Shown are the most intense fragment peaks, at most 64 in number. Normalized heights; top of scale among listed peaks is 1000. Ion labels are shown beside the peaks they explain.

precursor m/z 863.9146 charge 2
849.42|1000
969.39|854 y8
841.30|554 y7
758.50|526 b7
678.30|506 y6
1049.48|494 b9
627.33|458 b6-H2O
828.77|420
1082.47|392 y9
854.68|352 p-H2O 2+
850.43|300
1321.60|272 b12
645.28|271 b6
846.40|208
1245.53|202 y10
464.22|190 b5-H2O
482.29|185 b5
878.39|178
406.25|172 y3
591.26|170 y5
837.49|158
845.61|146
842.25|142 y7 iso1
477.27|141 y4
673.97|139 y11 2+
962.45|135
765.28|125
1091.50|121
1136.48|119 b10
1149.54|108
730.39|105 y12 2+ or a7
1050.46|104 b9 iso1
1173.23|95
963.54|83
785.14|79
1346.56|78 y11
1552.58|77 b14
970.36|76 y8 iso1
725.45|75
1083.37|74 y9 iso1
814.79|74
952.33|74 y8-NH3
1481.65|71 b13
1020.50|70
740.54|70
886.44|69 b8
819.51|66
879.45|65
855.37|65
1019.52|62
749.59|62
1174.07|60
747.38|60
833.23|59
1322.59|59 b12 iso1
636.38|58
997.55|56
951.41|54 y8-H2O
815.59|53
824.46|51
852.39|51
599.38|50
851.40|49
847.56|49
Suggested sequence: [-17.0265]-QVGLTYIQYSNAC[+57.0215]AR
Conf.: very strong
PTMs: cyclisation to pyroglutamate on the N-terminus and carbamidomethylation on C13
Share of listed intensity explained: 62%
Precursor neutral mass: 1725.815 Da
Stretches of unproven order: Q1-L4

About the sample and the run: The biological source of the sample is Magallana gigas. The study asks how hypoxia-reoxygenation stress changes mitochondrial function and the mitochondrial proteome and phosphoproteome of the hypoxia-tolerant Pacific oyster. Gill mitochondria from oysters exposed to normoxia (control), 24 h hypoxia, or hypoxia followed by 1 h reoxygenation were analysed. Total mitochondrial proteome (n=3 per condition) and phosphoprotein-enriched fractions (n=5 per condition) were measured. Proteins were subjected to digestion with trypsin. How were the ions fragmented? By CID. Fragment tolerance: 0.5 m/z.